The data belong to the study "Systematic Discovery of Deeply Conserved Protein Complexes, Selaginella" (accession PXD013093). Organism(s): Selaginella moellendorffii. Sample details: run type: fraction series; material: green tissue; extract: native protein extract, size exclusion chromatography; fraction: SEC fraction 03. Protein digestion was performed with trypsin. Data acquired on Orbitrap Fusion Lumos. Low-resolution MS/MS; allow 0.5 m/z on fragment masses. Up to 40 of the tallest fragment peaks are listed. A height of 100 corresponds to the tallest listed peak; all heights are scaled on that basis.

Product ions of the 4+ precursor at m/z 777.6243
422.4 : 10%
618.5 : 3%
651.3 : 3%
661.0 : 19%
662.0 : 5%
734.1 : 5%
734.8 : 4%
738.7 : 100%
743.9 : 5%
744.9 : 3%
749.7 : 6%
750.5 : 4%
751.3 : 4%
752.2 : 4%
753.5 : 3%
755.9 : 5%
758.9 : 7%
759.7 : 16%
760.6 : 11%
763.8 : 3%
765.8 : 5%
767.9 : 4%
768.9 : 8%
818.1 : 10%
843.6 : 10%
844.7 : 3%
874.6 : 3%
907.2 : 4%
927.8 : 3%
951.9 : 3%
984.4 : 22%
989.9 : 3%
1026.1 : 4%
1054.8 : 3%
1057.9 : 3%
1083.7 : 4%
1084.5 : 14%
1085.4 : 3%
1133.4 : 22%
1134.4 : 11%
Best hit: ASPASEDIHEVVEDEQSKVDVPQQVSER (prob. 90%)
PTMs: none; Calculated monoisotopic mass: 3106.4691 Da; Precursor mass error: -0.3 ppm; Share of listed intensity explained: 14%; Backbone bonds with an ion: 3 of 27; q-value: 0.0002
Interpreted peaks:
422.4 : 10% y7++
618.5 : 3% ?
651.3 : 3% ?
661.0 : 19% ?
662.0 : 5% ?
734.1 : 5% ?
734.8 : 4% ?
738.7 : 100% ?
743.9 : 5% ?
744.9 : 3% ?
749.7 : 6% ?
750.5 : 4% ?
751.3 : 4% ?
752.2 : 4% ?
753.5 : 3% ?
755.9 : 5% ?
758.9 : 7% ?
759.7 : 16% ?
760.6 : 11% ?
763.8 : 3% ?
765.8 : 5% ?
767.9 : 4% ?
768.9 : 8% ?
818.1 : 10% ?
843.6 : 10% y7
844.7 : 3% y7 isotope
874.6 : 3% ?
907.2 : 4% ?
927.8 : 3% ?
951.9 : 3% ?
984.4 : 22% ?
989.9 : 3% ?
1026.1 : 4% b19++
1054.8 : 3% ?
1057.9 : 3% ?
1083.7 : 4% b20++
1084.5 : 14% ?
1085.4 : 3% ?
1133.4 : 22% b21++
1134.4 : 11% ?